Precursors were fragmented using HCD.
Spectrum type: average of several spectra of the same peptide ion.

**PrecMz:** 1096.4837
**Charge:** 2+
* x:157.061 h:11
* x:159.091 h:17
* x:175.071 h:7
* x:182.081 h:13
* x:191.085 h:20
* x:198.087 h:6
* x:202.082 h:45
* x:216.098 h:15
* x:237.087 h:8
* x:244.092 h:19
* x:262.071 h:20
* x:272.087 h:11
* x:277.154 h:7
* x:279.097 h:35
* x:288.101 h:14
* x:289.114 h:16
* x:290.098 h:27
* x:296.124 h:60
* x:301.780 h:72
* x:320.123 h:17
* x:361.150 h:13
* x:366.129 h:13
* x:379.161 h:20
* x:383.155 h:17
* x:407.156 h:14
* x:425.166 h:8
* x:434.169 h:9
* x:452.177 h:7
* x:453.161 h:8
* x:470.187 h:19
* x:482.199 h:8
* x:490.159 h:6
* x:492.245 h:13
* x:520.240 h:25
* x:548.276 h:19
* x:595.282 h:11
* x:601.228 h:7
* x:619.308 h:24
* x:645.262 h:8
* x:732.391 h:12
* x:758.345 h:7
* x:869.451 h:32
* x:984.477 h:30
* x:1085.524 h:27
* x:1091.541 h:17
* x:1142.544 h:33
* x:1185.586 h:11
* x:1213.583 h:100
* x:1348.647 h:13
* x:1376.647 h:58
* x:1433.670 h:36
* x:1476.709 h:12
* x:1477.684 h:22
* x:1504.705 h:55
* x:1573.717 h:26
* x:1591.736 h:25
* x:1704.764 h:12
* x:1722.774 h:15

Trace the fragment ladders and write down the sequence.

The neutral mass of the precursor (m/z 1096.4837, 2+) is 2190.953 Da.

Stepping through the y ions from the C-terminus, beginning from water plus a proton (19.018):
y1 182.081: +163.063 = Y
y2 296.124: +114.043 = N
y3 383.155: +87.031 = S
y4 470.187: +87.032 = S
y5 601.228: +131.041 = M
Whole peptide (MH+) minus the last y ion: 1590.73 = an unassigned stretch

Take a proton (1.007) as the start and read the b series from the N-terminus:
b? 244.092: +243.085 = a gap that fits D + Q, or E + N, or G + W (order open)
b? 407.156: +163.064 = Y
b? 520.240: +113.084 = L/I
b? 619.308: +99.068 = V
b? 732.391: +113.083 = L/I
b? 869.451: +137.060 = H
b? 984.477: +115.026 = D
b? 1085.524: +101.047 = T
b? 1142.544: +57.020 = G
b? 1213.583: +71.039 = A
b? 1376.647: +163.064 = Y
b? 1433.670: +57.023 = G
b? 1504.705: +71.035 = A
b? 1591.736: +87.031 = S
b? 1722.774: +131.038 = M

Sequence with mass gaps: {243.085}YLVLHDTGAYGASMSSNY. Each L may be isoleucine.

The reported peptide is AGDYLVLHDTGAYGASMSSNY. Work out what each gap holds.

Gap 243.085 -> AGD (243.086)
The whole peptide comes to 2190.953 Da, against 2190.953 measured.

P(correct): 99%
Assignments:
y1: 182.08
y2: 296.12
y3: 383.16
y4: 470.19
y5: 601.23
b3: 244.09
b4: 407.16
b5: 520.24
b6: 619.31
b7: 732.39
b8: 869.45
b9: 984.48
b10: 1085.52
b11: 1142.54
b12: 1213.58
b13: 1376.65
b14: 1433.67
b15: 1504.71
b16: 1591.74
b17: 1722.77
y2-NH3: 279.10
y3-NH3: 366.13
y4-H2O: 452.18
y4-NH3: 453.16
b17-H2O: 1704.76
a3: 216.10
a4: 379.16
a5: 492.25
a12: 1185.59
a13: 1348.65
a15: 1476.71
int(SS-H2O): 157.06
int(SS): 175.07
int(SN): 202.08
int(YL): 277.15
int(SSN): 289.11